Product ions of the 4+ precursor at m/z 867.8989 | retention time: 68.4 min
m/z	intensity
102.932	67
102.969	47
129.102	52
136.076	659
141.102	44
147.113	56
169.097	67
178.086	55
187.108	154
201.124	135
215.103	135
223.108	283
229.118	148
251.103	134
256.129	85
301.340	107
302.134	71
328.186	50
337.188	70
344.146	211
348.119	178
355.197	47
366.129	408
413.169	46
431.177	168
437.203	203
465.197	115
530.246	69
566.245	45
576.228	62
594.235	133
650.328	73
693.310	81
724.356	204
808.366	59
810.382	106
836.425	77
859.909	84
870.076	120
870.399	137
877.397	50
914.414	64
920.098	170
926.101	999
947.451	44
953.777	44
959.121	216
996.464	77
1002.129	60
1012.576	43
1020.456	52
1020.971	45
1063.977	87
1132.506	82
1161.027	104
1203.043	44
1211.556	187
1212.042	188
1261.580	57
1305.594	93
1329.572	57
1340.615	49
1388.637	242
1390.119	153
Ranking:
1) YSDVEVPASVTGHSFASDGDSGTCSPLRHSFQK, 90%
Cleavages seen: 15 of 32
Protein match: Alpha-adducin (Add1, Q9QYC0)
Species: Mus musculus
Measured neutral mass: 3467.566 Da
Stretches of unproven order: Y1-S2, P7-A8, S9-V10, F15-D18, G19-D20, S21-S25, P26-Q32
Matched peaks:
y(1)-18	129.102
Imm-Y	136.076
int. PA-28	141.102
y(1)	147.113
int. PA	169.097
int. SV	187.108
int. VT	201.124
int. DV	215.103
a(2)	223.108
int. VE	229.118
b(2)	251.103
int. PAS	256.129
int. SDV	302.134
int. VEV	328.186
int. DVE	344.146
b(3)-18	348.119
int. VPAS	355.197
b(3)	366.129
int. SDVE	431.177
a(4)	437.203
b(4)	465.197
a(5)	566.245
b(5)-18	576.228
b(5)	594.235
b(6)	693.310
y(13)^2	724.356
y(15)^2	810.382
y(25)^3	870.076
y(27)^3	926.101
y(28)^3	959.121
y(29)^3	1002.129
y(8)	1012.576
y(19)^2	1020.456
y(20)^2	1063.977
y(21)^2	1132.506
y(22)^2	1161.027
y(23)-17^2	1203.043
y(23)^2	1211.556
y(27)^2	1388.637

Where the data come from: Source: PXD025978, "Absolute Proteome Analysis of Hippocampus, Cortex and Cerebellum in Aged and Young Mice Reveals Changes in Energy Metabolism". This one is from Mus musculus. Sample conditions: strain: C57BL/10J; extract: SDS lysate, MED FASP LysC and trypsin digest. For digestion, trypsin was used. Instrument used: Q Exactive HF. Fragmentation used: HCD.